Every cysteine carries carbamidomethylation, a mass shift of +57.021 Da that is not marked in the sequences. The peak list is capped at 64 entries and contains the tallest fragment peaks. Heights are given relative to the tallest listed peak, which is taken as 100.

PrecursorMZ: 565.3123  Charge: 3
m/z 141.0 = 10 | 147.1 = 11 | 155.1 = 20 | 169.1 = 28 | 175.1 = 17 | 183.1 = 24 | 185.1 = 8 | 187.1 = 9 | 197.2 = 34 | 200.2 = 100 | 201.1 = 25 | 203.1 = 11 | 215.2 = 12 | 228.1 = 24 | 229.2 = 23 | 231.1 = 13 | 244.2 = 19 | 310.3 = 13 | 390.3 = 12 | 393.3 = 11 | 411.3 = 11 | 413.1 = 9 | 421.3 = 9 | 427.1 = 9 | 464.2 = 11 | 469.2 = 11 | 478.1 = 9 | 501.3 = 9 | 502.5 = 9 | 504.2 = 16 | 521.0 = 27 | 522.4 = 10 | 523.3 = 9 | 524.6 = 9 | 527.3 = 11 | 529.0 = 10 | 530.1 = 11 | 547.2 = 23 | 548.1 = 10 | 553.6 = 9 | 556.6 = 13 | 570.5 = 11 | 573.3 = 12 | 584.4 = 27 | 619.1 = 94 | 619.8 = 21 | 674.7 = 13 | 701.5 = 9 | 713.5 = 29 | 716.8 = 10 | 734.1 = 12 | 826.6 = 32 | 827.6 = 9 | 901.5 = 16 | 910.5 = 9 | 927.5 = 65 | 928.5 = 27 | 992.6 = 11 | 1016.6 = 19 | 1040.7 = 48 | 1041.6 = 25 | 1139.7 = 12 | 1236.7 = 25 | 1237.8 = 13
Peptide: NITEPVITLEGHSKR
Match confidence: 0.99
PTMs: none; Formula: C73H124N22O24; Monoisotopic mass: 1692.9159 Da; Precursor error: -0.5 ppm; Explained intensity: 53%; Bonds covered: 11 of 14; Source protein: Coronin-6 (Coro6, Q920M5); Protein positions: 119-133; Species: Mus musculus; Stretches of unproven order: N1-I2, T3-E4, S13-K14
Interpreted peaks:
175.1 → y1
200.2 → a2
228.1 → b2
390.3 → y3
464.2 → y8^2
521.0 → y9^2
527.3 → y4
570.5 → y10^2
584.4 → y5
619.1 → y11^2
713.5 → y6
734.1 → y13^2
826.6 → y7
827.6 → y7+i
910.5 → y8-NH3
927.5 → y8
928.5 → y8+i
1040.7 → y9
1041.6 → y9+i
1139.7 → y10
1236.7 → y11
1237.8 → y11+i

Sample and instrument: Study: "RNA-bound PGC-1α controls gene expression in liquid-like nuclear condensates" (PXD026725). The sample originates from Mus musculus. Proteins were cut into peptides with trypsin. MS2 resolution: low (0.5 m/z tolerance).